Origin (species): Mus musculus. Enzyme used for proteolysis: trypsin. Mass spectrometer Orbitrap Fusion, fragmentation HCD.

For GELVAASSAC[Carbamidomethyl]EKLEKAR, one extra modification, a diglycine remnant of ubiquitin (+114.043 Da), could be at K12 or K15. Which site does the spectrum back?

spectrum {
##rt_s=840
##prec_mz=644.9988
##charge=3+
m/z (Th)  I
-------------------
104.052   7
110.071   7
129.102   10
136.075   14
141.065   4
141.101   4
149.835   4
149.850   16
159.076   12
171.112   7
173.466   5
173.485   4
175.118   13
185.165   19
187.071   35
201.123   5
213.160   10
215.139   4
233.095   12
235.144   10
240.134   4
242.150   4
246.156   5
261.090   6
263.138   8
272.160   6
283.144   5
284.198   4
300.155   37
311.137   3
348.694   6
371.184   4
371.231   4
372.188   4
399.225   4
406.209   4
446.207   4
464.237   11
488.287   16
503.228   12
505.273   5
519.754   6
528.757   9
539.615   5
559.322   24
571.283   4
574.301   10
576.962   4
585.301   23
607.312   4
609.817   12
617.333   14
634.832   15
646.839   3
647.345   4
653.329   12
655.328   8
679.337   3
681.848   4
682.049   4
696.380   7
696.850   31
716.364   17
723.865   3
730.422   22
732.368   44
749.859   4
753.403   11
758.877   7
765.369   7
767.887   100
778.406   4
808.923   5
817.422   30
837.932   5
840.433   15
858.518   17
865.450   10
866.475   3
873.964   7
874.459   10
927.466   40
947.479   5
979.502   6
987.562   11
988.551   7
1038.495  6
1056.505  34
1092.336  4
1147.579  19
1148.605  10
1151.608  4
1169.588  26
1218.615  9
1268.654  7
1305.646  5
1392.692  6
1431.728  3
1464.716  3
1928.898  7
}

The signal assigned to y4 at 617.333 and y5 at 730.422 is compatible with K15 and not with K12. K15 carries the modification: GELVAASSAC[Carbamidomethyl]EKLEK[GG]AR.

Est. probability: 99%
Assigned peaks:
767.887 → y13++
732.368 → y12++
300.155 → b3
187.071 → b2
696.850 → y11++
817.422 → y14++
730.422 → y5
1147.579 → y8
185.165 → LV-CO internal
858.518 → y6
617.333 → y4
175.118 → y1
653.329 → y10++
159.076 → a2
609.817 → y9++
987.562 → y7
574.301 → y8++
865.450 → y15-NH3++
213.160 → LV internal
874.459 → y15++ isotope
1218.615 → y9
171.112 → VA internal
873.964 → y15++
758.877 → y13-H2O++
1392.692 → y11
272.160 → a3
1305.646 → y10
246.156 → y2
284.198 → LVA internal
372.188 → EK[GG] internal
371.231 → a4
399.225 → b4
242.150 → VAA internal